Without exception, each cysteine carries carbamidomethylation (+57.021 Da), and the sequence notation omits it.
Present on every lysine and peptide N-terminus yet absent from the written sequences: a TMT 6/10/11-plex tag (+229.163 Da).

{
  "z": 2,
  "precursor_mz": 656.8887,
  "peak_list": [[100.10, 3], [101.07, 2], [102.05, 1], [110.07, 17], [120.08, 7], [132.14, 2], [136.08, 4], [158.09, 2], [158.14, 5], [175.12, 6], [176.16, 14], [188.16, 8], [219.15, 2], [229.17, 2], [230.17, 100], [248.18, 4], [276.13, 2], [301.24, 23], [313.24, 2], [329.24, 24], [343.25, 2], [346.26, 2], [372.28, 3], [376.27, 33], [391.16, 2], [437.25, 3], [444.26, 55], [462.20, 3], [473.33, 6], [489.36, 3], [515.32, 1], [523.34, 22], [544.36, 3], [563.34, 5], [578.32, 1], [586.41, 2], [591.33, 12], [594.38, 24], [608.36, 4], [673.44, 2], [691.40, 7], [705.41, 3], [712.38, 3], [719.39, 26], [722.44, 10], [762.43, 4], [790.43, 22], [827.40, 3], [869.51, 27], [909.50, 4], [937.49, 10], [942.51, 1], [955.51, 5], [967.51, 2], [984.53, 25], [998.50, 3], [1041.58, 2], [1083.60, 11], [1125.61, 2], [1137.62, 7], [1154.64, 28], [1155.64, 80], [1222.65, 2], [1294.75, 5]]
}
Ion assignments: y1 +K at 376.27, y2 +F at 523.34, y3 +A at 594.38, y4 +Q at 722.44, y5 +F at 869.51, y6 +D at 984.53, b1 +V at 329.24, b2 +D at 444.26, b3 +F at 591.33, b4 +Q at 719.39, b5 +A at 790.43, b6 +F at 937.49, y4-NH3 at 705.41, y6-NH3 at 967.51, a1 at 301.24, a3 at 563.34, a4 at 691.40, a5 at 762.43, a6 at 909.50, internal-FQ at 276.13, internal-DFQ at 391.16, internal-DFQA at 462.20, Q immonium at 101.07, F immonium at 120.08, cleaved tag at 230.17
Putative peptide: VDFQAFK
Probability: 0.99
Modified residues: only the fixed ones
Calculated mass: 1311.7593 Da
Precursor mass error: +2.7 ppm
Backbone bonds with an ion: 6 of 6
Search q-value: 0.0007
Organism: Nematostella vectensis
Observed mass: 1311.763 Da

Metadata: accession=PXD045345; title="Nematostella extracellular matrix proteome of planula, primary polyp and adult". The sample was prepared from Nematostella vectensis. Conditions of this sample: material: decellularized mesoglea (extracellular matrix). Digestion of the proteins employed trypsin. These spectra were measured on Q Exactive.